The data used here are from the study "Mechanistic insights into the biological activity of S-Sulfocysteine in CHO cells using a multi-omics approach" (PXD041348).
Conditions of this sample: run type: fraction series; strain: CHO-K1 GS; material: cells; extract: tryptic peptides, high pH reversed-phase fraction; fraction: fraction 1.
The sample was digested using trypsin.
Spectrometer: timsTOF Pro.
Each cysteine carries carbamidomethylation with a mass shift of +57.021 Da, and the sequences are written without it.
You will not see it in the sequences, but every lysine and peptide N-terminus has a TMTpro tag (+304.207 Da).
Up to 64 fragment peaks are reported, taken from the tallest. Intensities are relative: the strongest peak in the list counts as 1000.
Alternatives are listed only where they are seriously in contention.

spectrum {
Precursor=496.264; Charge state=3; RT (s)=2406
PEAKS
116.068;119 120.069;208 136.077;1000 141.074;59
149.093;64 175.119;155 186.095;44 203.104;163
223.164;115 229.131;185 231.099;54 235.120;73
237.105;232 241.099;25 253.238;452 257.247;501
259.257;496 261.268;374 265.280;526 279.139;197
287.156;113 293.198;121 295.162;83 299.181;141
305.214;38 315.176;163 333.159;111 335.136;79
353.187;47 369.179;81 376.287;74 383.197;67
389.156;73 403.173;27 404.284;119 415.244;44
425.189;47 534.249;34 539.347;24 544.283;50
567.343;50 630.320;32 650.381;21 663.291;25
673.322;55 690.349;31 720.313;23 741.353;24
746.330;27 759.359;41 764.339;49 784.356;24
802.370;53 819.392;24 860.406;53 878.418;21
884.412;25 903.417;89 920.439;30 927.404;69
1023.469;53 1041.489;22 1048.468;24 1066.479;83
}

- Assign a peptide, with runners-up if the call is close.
  VYTEEETRR (confidence 0.99)

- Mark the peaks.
  175.12 (y(1)); 690.35 (y(5)); 819.39 (y(6)); 920.44 (y(7)); 404.28 (b(1)); 567.34 (b(2)); 415.24 (y(3)-17); 544.28 (y(4)-17); 673.32 (y(5)-17); 802.37 (y(6)-17); 903.42 (y(7)-17); 1066.48 (y(8)-17); 650.38 (b(3)-18); 376.29 (a(1)); 539.35 (a(2)); 136.08 (immonium Y); 305.21 (cleaved tag)

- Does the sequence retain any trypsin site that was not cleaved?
  n = 1; after R8.